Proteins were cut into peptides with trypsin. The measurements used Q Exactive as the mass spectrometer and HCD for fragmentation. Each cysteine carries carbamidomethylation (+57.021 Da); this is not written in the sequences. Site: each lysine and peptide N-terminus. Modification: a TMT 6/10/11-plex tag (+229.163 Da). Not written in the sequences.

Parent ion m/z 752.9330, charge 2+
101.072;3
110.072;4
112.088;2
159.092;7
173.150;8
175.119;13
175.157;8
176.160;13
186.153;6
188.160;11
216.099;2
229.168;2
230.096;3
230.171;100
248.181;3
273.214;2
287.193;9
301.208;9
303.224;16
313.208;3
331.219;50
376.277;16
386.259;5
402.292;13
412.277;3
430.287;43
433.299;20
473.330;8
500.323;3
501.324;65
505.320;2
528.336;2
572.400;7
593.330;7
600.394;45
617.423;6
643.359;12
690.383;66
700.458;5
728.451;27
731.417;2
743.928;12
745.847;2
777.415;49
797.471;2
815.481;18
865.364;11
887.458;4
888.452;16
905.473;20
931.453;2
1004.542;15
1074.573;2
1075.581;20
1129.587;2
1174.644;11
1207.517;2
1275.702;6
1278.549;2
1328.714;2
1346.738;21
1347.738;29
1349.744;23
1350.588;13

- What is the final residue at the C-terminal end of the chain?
  Lysine, K.

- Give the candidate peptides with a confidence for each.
  - TVAVQSPCGK (99%)

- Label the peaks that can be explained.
  101.072 -> immonium Q | 216.099 -> internal QS | 230.171 -> tag ion | 303.224 -> a1 | 331.219 -> b1 | 376.277 -> y1 | 402.292 -> a2 | 412.277 -> b2-H2O | 430.287 -> b2 | 433.299 -> y2 | 473.330 -> a3 | 501.324 -> b3 | 572.400 -> a4 | 593.330 -> y3 | 600.394 -> b4 | 690.383 -> y4 | 700.458 -> a5 | 728.451 -> b5 | 743.928 -> prec-H2O^2 | 777.415 -> y5 | 797.471 -> b6-H2O | 815.481 -> b6 | 887.458 -> y6-H2O | 888.452 -> y6-NH3 | 905.473 -> y6 | 1004.542 -> y7 | 1075.581 -> y8 | 1129.587 -> b9 | 1174.644 -> y9

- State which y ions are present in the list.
  y1, y2, y3, y4, y5, y6, y7, y8 and y9.

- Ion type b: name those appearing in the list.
  b1, b2, b3, b4, b5, b6 and b9.

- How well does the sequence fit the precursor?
  The error is +2.0 ppm relative to the theoretical m/z of 752.9315.